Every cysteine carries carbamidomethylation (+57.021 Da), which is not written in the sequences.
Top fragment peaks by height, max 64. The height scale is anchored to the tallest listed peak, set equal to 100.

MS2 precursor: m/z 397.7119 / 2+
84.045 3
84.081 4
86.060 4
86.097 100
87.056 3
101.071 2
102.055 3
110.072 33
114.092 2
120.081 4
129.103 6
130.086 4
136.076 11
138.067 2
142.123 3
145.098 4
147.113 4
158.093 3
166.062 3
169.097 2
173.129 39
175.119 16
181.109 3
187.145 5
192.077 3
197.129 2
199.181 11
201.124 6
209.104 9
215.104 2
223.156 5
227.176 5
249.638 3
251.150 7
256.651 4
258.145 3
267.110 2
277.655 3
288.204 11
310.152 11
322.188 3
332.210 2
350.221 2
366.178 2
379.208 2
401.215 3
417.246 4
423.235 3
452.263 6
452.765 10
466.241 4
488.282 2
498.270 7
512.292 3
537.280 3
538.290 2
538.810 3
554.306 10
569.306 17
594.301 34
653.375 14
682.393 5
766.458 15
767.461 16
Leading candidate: SLGASGFR - firm
Mods: none; Molecular formula: C34H55N11O11; Calculated mass: 793.4083 Da; Mass error: +1.3 ppm; Bonds covered: 6 of 7; Organism: Bombyx mori; Order not fixed by the main ion series: S1-L2
Peaks accounted for:
84.045 3 none
84.081 4 none
86.060 4 none
86.097 100 imm L/I
87.056 3 none
101.071 2 none
102.055 3 none
110.072 33 none
114.092 2 none
120.081 4 imm F
129.103 6 none
130.086 4 none
136.076 11 none
138.067 2 none
142.123 3 none
145.098 4 none
147.113 4 none
158.093 3 y1-NH3
166.062 3 none
169.097 2 none
173.129 39 a2
175.119 16 y1
181.109 3 none
187.145 5 none
192.077 3 none
197.129 2 none
199.181 11 none
201.124 6 b2
209.104 9 none
215.104 2 none
223.156 5 none
227.176 5 none
249.638 3 none
251.150 7 none
256.651 4 none
258.145 3 b3
267.110 2 none
277.655 3 none
288.204 11 none
310.152 11 none
322.188 3 y2
332.210 2 none
350.221 2 none
366.178 2 none
379.208 2 y3
401.215 3 none
417.246 4 none
423.235 3 none
452.263 6 none
452.765 10 none
466.241 4 y4
488.282 2 none
498.270 7 none
512.292 3 none
537.280 3 y5
538.290 2 none
538.810 3 none
554.306 10 none
569.306 17 none
594.301 34 y6
653.375 14 none
682.393 5 none
766.458 15 none
767.461 16 none
Further peaks fit a co-eluting peptide: ITAHLVHELR/3 at m/z 396.90, with 288.204 y2 | 417.246 y3 | 423.235 b4 | 554.306 y4 | 653.375 y5 | 766.458 y6

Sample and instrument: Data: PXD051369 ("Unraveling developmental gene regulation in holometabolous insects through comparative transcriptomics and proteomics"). Species: Bombyx mori. Recorded for this sample: material: whole animal; time: pupa, day 3 post-pupation; stage: pupa. The protein sample was treated with trypsin for digestion. Mass spectrometer: Orbitrap Exploris 480. Fragmentation method: HCD.